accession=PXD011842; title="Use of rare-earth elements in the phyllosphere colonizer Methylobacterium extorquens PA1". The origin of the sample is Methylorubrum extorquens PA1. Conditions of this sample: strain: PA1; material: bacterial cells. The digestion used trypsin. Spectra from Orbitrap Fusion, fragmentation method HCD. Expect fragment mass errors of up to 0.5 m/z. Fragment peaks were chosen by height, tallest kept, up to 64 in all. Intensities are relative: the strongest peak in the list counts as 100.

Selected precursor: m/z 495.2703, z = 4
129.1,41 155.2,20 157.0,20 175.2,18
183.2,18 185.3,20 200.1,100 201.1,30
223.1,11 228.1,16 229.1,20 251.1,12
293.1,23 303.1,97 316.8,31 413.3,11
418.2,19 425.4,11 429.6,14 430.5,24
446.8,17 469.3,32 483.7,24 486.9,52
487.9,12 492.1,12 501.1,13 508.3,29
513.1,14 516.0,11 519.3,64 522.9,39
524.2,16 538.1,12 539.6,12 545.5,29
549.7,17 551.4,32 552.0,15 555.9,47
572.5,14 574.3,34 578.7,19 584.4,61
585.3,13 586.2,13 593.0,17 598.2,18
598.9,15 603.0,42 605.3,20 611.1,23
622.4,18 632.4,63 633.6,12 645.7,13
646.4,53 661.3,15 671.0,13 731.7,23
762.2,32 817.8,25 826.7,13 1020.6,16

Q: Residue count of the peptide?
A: Its length is 17 residues.

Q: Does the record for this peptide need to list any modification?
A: No modification to report.

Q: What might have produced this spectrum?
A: {"NLVEGQKVSYEVLTDKR": 0.99}

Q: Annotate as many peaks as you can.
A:
| m/z | ion |
|---|---|
| 157.0 | y1-H2O |
| 175.2 | y1 |
| 200.1 | a2 |
| 228.1 | b2 |
| 303.1 | y2 |
| 316.8 | y5^2 |
| 418.2 | y3 |
| 446.8 | y11^3 |
| 469.3 | b9-H2O^2 |
| 519.3 | y4 |
| 555.9 | y9^2 |
| 584.4 | y15^3 |
| 605.3 | y10^2 |
| 632.4 | y5 |
| 633.6 | y5+i |
| 731.7 | y6 |
| 762.2 | y13^2 |
| 826.7 | y14^2 |

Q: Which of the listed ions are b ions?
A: b2.

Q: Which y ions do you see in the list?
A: y1, y2, y3, y4, y5, y6, y9, y10, y11, y13, y14 and y15.